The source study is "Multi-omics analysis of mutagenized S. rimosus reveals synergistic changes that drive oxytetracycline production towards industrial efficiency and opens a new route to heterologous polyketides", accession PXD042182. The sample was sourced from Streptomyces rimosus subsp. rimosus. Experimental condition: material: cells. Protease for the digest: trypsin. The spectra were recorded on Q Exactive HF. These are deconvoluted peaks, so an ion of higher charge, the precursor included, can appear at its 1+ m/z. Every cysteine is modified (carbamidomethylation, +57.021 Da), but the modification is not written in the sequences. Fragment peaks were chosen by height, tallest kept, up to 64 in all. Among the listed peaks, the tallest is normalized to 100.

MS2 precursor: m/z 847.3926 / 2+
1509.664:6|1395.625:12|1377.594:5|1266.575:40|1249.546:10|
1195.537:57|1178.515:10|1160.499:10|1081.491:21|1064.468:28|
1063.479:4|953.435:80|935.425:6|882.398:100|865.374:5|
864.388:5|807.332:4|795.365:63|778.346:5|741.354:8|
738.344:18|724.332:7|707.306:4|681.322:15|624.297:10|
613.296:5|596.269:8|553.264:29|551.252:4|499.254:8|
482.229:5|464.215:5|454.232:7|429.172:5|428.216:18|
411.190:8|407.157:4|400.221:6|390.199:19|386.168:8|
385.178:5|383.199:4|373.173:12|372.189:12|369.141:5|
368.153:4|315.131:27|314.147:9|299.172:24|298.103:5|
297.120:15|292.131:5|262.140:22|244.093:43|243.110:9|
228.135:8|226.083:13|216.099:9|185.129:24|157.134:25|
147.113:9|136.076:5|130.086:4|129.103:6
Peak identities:
y1 +K	147.113
y2 +D	262.140
y3 +Q	390.199
y4 +Y	553.264
y5 +A	624.297
y6 +G	681.322
y7 +G	738.344
y8 +G	795.365
y9 +S	882.398
y10 +A	953.435
y11 +Q	1081.491
y12 +N	1195.537
y13 +A	1266.575
y14 +E	1395.625
y15 +N	1509.664
b2 +AL	185.129
b3 +N	299.172
b4 +E	428.216
b5 +A	499.254
b6 +N	613.296
b7 +Q	741.354
y1-H2O	129.103
y1-NH3	130.086
y3-H2O	372.189
y3-NH3	373.173
y8-NH3	778.346
y9-H2O	864.388
y9-NH3	865.374
y10-H2O	935.425
y11-H2O	1063.479
y11-NH3	1064.468
y12-NH3	1178.515
y13-NH3	1249.546
b4-NH3	411.190
b5-NH3	482.229
b6-NH3	596.269
b7-NH3	724.332
a2	157.134
a4	400.221
int(ASG)	216.099
int(NE-H2O)	226.083
int(LN)	228.135
int(NQ)	243.110
int(NE)	244.093
int(YQ)	292.131
int(NEA-H2O)	297.120
int(ANQ)	314.147
int(NEA)	315.131
int(YQD)	407.157
int(NEAN)	429.172
immonium Y	136.076
Shortlist: {"ALNEANQASGGGAYQDK": "almost certain"}
Calculated mass: 1692.7703 Da; Mass error: +0.2 ppm; Explained intensity: 93%; Bond coverage: 15 of 16; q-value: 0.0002; Neutral mass: 1692.771 Da